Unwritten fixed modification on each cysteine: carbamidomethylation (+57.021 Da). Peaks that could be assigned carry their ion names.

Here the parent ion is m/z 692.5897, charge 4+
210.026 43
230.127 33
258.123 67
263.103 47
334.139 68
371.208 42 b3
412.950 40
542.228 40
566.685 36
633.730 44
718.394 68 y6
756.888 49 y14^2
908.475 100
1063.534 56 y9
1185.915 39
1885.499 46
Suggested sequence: LAWAMGPGGGEEVGAAHLMDVPQSMKK, 60%; or other, 40%
Observed mass: 2766.330 Da

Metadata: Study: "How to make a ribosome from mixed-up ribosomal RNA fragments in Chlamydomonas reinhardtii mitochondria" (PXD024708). Sample from Chlamydomonas reinhardtii. The digestion used trypsin. Data acquired on Q Exactive.